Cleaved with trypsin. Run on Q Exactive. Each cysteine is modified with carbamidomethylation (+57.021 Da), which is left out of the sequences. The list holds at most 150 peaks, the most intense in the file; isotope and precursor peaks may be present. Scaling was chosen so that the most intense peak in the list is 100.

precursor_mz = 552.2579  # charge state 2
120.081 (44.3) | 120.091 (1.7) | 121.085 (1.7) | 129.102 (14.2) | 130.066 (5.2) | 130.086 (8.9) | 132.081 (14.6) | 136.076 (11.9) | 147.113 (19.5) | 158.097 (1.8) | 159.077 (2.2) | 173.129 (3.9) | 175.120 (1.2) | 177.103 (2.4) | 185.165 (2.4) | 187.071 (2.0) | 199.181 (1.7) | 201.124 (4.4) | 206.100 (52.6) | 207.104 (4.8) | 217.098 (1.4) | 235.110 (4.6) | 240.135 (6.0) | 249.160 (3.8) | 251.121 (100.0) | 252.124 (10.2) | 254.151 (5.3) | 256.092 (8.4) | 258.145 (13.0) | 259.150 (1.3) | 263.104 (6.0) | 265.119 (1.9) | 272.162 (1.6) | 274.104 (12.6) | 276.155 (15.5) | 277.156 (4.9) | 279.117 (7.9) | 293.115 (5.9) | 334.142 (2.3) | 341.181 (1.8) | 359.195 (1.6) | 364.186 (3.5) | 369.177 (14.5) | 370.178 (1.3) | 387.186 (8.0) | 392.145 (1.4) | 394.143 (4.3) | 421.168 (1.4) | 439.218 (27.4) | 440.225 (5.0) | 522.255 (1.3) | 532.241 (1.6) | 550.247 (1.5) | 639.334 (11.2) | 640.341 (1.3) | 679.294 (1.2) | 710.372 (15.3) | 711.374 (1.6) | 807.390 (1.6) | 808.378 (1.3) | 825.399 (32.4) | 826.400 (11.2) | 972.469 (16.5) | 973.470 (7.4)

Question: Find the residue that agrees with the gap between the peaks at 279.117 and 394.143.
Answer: The gap is 115.026, which matches aspartate (D), residue mass 115.027.

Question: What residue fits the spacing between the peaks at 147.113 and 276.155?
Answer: The gap amounts to 129.042; the matching residue is glutamate (E) at residue mass 129.043.

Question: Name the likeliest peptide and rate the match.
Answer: MFDASLYEK, 99%

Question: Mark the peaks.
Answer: 120.081 is imm(F), 121.085 is imm(F) isotope, 129.102 is y1-H2O, 130.086 is y1-NH3, 136.076 is imm(Y), 147.113 is y1, 159.077 is AS internal, 173.129 is SL-CO internal, 187.071 is DA internal, 201.124 is SL internal, 235.110 is FD-CO internal, 249.160 is LY-CO internal, 251.121 is a2, 252.124 is a2 isotope, 254.151 is ASL-H2O internal, 256.092 is DAS-H2O internal, 258.145 is y2-H2O, 259.150 is y2-H2O isotope, 263.104 is FD internal, 265.119 is YE-CO internal, 272.162 is ASL internal, 274.104 is DAS internal, 276.155 is y2, 277.156 is LY internal, 279.117 is b2, 293.115 is YE internal, 334.142 is FDA internal, 364.186 is SLY internal, 387.186 is DASL internal, 394.143 is b3, 421.168 is FDAS internal, 439.218 is y3, 440.225 is y3 isotope, 639.334 is y5, 640.341 is y5 isotope, 710.372 is y6, 711.374 is y6 isotope, 807.390 is y7-H2O, 808.378 is y7-NH3, 825.399 is y7, 826.400 is y7 isotope, 972.469 is y8, 973.470 is y8 isotope

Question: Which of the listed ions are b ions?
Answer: b2 and b3.

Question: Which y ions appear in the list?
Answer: y1, y2, y3, y5, y6, y7 and y8.

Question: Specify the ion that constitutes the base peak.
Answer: Peak at m/z 251.121, assigned a2: the first 2 residues (MF), charge 1+, minus CO.